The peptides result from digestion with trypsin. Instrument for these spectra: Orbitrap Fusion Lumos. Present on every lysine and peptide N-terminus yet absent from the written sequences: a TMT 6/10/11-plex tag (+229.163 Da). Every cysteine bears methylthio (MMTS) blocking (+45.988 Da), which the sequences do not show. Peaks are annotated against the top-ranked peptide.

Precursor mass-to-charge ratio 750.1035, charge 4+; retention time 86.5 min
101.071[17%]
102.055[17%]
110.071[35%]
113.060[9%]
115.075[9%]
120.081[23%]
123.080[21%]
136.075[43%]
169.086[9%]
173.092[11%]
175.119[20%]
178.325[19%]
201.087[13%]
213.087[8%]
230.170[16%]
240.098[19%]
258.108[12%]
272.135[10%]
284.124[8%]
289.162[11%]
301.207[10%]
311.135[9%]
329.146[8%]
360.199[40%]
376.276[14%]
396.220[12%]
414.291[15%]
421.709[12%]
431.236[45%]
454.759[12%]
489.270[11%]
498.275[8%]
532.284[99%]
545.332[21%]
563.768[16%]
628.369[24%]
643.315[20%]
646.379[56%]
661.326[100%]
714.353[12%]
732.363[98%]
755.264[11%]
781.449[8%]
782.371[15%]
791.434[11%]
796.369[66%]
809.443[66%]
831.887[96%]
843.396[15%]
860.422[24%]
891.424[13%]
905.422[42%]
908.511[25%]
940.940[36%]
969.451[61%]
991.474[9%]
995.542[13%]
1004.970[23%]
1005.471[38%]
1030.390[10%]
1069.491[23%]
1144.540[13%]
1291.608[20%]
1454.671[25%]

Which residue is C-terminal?
Residue: arginine (R).

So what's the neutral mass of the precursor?
2996.385 Da [(m/z − 1.00728) × 4].

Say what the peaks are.
y1 = 175.119; y2 = 289.162; y3 = 360.199; y4 = 431.236; y5 = 532.284; y6 = 661.326; y7 = 732.363; y8 = 860.422; b1 = 301.207; b2 = 414.291; b3 = 545.332; b4 = 646.379; b5 = 809.443; b6 = 908.511; b7 = 995.542; b8 = 1144.540; b9 = 1291.608; b10 = 1454.671; b11^2 = 796.369; b12^2 = 831.887; b13^2 = 905.422; b14^2 = 940.940; b15^2 = 969.451; b16^2 = 1004.970; b17^2 = 1069.491; y2-17 = 272.135; y6-18 = 643.315; y7-18 = 714.353; y8-17 = 843.396; y8-18^2 = 421.709; b4-18 = 628.369; b5-18 = 791.434; a5 = 781.449; internal TA = 173.092; internal AE = 201.087; internal EQ-18 = 240.098; internal EQ = 258.108; internal AEQ-18 = 311.135; internal AEQ = 329.146; immonium Q = 101.071; immonium E = 102.055; immonium H = 110.071; immonium F = 120.081; immonium Y = 136.075; whole tag = 230.170; b16^2 M+1 = 1005.471

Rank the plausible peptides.
AIMTYVSCFYHAFAGAEQAETAANR [almost certain]

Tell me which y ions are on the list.
y1, y2, y3, y4, y5, y6, y7 and y8.